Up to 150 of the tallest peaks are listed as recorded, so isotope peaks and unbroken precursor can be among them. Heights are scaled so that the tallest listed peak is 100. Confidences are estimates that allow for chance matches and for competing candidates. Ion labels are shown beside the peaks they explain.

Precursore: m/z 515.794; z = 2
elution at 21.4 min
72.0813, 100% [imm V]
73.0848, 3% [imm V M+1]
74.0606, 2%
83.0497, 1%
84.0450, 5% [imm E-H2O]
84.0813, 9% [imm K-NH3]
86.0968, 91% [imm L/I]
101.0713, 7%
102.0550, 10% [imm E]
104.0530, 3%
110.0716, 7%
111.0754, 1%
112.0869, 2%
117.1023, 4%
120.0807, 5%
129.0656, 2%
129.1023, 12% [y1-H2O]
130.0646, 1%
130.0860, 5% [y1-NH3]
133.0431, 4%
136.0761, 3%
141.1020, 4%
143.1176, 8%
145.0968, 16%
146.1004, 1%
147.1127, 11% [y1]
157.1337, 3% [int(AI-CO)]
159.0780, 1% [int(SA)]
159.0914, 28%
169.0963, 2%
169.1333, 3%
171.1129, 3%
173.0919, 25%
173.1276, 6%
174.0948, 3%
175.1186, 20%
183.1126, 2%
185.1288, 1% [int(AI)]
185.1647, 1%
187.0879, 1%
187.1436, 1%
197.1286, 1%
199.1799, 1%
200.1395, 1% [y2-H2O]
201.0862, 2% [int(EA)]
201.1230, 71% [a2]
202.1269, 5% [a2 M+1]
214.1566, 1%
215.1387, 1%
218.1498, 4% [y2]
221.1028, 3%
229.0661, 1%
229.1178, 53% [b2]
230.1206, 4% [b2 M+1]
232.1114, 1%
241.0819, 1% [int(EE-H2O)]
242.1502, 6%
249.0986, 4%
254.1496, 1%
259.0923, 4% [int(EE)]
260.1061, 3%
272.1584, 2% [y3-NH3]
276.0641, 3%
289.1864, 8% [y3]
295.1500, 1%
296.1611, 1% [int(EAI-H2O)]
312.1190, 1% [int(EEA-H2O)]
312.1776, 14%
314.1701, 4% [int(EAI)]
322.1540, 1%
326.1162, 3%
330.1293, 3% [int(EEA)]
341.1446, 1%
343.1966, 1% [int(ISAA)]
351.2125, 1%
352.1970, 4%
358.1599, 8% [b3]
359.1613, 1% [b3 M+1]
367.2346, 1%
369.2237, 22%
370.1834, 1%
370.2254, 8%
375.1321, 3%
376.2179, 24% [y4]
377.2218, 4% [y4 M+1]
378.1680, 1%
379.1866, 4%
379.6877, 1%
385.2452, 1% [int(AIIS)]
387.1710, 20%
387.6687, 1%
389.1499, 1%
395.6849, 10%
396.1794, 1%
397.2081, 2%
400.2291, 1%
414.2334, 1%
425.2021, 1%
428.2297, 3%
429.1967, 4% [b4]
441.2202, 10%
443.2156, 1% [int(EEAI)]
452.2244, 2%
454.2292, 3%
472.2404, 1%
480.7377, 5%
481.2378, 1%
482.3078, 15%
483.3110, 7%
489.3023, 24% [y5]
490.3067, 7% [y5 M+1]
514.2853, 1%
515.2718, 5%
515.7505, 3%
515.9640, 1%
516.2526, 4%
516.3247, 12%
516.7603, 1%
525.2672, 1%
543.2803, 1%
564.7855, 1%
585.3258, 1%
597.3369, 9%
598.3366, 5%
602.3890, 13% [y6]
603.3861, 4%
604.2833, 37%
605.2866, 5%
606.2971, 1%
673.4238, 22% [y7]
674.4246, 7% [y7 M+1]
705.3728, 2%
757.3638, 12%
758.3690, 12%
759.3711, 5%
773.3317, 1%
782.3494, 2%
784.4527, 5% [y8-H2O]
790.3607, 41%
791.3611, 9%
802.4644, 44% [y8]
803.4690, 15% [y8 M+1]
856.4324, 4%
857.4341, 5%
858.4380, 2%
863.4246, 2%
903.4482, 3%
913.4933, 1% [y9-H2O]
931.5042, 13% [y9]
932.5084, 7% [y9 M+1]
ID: VEEAIISAAK (near certain)
Modifications: none
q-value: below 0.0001
Taxon: Nezara viridula
Observed mass: 1029.573 Da
Likely co-fragmented peptide: TAVC[Carbamidomethyl]DIPPR (2+), giving 173.0919 (b2), 175.1186 (y1), 369.2237 (y3), 482.3078 (y4), 597.3369 (y5), 757.3638 (y6), 856.4324 (y7)

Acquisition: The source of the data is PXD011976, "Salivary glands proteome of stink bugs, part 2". Derived from Nezara viridula. Sample conditions: material: salivary glands; sex and stage: mature female; extract: soluble protein extract, trypsin digest. The peptides result from digestion with trypsin. Tandem mass spectra were obtained on Q Exactive Plus.